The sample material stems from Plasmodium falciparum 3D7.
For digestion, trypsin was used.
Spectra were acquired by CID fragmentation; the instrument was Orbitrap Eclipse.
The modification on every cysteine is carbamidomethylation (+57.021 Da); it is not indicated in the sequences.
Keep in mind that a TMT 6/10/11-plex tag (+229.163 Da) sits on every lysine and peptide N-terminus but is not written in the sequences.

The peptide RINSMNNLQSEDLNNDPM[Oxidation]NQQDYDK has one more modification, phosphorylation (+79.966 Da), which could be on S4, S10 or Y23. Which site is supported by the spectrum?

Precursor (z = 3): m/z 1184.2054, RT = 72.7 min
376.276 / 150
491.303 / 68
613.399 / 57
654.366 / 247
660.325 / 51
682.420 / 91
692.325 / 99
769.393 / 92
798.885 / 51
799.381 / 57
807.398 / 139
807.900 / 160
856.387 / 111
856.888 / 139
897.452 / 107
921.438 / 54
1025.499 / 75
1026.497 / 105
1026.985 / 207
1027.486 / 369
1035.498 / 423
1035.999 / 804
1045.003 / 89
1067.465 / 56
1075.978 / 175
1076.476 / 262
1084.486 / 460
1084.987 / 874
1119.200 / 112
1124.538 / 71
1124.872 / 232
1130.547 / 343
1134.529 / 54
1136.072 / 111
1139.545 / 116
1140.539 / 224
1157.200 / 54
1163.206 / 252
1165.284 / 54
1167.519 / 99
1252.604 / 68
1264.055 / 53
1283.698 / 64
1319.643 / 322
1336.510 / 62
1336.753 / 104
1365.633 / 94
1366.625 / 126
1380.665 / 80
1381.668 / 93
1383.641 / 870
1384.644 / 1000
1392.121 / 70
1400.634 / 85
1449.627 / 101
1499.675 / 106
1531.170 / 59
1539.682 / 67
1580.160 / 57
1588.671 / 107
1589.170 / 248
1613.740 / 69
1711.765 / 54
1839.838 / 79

RINS[Phospho]MNNLQSEDLNNDPM[Oxidation]NQQDYDK, modified at S4. It is S4, and not S10, that fits b8 at 1252.604 and b9 at 1380.665. When tested against y3 at 654.366, b16^2+ at 1084.486 and y9 at 1383.641, the placement at S4 holds and the placement at Y23 does not.

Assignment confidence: strong
Runners-up: RINSMNNLQS[Phospho]EDLNNDPM[Oxidation]NQQDYDK, very weak
Matched peaks (top candidate):
| m/z | ion |
|---|---|
| 1384.644 | y9 isotope |
| 1084.987 | b16^2+ isotope |
| 1383.641 | y9 |
| 1035.999 | b16-H3PO4^2+ isotope |
| 1084.486 | b16^2+ |
| 1035.498 | b16-H3PO4^2+ |
| 1319.643 | y9-CH4SO |
| 1076.476 | b16-NH3^2+ isotope |
| 654.366 | y3 |
| 1075.978 | b16-NH3^2+ |
| 807.900 | b12-H3PO4^2+ isotope |
| 376.276 | y1 |
| 856.888 | b12^2+ isotope |
| 807.398 | b12-H3PO4^2+ |
| 1366.625 | y9-NH3 |
| 856.387 | b12^2+ |
| 897.452 | y5 |
| 692.325 | y9^2+ |
| 1365.633 | y9-H2O |
| 1381.668 | b9 isotope |
| 769.393 | y4 |
| 682.420 | b4-H3PO4 |
| 1380.665 | b9 |
| 1839.838 | y13 |
| 1252.604 | b8 |
| 491.303 | y2 |
| 613.399 | b3 |
| 1711.765 | b12 |
| 660.325 | y9-CH4SO^2+ |